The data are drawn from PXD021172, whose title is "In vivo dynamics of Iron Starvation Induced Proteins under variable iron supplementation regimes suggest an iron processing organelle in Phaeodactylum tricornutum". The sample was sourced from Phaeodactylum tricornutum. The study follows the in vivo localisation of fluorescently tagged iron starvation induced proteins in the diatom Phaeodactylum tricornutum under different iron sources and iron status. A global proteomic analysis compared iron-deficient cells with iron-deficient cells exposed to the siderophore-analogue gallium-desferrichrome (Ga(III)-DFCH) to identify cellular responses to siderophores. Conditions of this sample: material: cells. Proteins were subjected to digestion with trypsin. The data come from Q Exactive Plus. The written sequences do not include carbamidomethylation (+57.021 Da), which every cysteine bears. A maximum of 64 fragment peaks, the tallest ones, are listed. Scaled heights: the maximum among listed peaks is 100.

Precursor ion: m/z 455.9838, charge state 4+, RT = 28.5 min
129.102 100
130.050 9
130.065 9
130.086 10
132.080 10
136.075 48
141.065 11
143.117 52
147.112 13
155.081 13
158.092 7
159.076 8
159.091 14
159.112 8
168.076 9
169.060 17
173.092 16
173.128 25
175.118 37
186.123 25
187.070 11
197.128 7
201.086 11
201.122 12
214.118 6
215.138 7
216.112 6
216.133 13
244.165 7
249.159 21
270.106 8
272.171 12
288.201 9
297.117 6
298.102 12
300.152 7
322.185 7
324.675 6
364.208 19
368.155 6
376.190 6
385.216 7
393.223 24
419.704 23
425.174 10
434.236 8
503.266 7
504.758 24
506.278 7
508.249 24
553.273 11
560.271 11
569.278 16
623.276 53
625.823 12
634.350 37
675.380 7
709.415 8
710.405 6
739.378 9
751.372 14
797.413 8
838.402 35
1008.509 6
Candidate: QGEAGKLEGISKDDAFR
P(correct): 99%
PTMs: none; Theoretical neutral mass: 1819.9064 Da; Bonds covered: 10 of 16; Measured neutral mass: 1819.906 Da; Order taken from the database: Q1-K6, G9-I10
Annotation:
mz,ion
623.276,y5
175.118,y1
838.402,y7
508.249,y4
393.223,y3
504.758,y9(2+)
419.704,y7(2+)
169.060,b2-NH3
569.278,y10(2+)
751.372,y6
298.102,b3-NH3
625.823,y11(2+)
553.273,b6-H2O
560.271,y10-H2O(2+)
425.174,b5-H2O
168.076,b2-H2O
158.092,a2
322.185,y2
300.152,int. LEG
1008.509,y9
297.117,b3-H2O
376.190,y6(2+)
368.155,b4-H2O